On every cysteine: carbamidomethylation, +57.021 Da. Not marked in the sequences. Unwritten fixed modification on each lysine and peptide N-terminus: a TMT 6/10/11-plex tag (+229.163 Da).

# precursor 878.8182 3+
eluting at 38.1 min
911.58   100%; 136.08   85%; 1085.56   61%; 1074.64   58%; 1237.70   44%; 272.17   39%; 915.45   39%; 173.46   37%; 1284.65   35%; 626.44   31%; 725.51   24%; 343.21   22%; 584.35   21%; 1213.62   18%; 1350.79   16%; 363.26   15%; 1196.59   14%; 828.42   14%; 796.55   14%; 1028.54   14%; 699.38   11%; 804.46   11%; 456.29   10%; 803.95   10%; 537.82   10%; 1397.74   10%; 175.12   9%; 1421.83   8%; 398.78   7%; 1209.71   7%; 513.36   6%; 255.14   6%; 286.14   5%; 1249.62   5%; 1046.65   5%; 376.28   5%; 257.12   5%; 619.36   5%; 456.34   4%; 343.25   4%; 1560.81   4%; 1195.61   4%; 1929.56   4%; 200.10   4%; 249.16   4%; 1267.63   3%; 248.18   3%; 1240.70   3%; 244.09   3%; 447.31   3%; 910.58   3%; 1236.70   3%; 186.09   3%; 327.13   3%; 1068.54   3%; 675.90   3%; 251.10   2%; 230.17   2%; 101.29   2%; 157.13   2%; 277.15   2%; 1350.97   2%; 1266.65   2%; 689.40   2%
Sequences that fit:
1. ILGLVADYYIAQGLSEDQLAPR (very strong, 99%)
Mods: only the fixed ones; Molecular formula: C117[13C]4H193N28[15N]O36; Mass error: +2.3 ppm; Bonds covered: 21 of 21; Protein: Radial spoke head protein 9 homolog (RSPH9, Q9H1X1); Residues: 50-71; Stretches of unproven order: none
Fragment ions:
175.12: y1 +R
272.17: y2 +P
343.21: y3 +A
456.29: y4 +L
584.35: y5 +Q
699.38: y6 +D
828.42: y7 +E
915.45: y8 +S
1028.54: y9 +L
1085.56: y10 +G
1213.62: y11 +Q
1284.65: y12 +A
1397.74: y13 +I
1560.81: y14 +Y
343.25: b1 +I
456.34: b2 +L
513.36: b3 +G
626.44: b4 +L
725.51: b5 +V
796.55: b6 +A
911.58: b7 +D
1074.64: b8 +Y
1237.70: b9 +Y
1350.79: b10 +I
1421.83: b11 +A
255.14: y2-NH3
1068.54: y10-NH3
1195.61: y11-H2O
1196.59: y11-NH3
1266.65: y12-H2O
1267.63: y12-NH3
1046.65: a8
1209.71: a9
186.09: internal-QG
200.10: internal-AQ
244.09: internal-DQ
249.16: internal-YI-CO
257.12: internal-AQG
277.15: internal-YI
286.14: internal-VAD
327.13: internal-YY
136.08: imm Y
230.17: cleaved tag

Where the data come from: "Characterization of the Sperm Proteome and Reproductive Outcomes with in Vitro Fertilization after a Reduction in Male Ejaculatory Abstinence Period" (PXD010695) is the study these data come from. Sample species: Homo sapiens. Experimental condition: material: sperm from semen; clinical group: normal. The protease here was trypsin. Fragmentation: HCD; instrument: Orbitrap Fusion.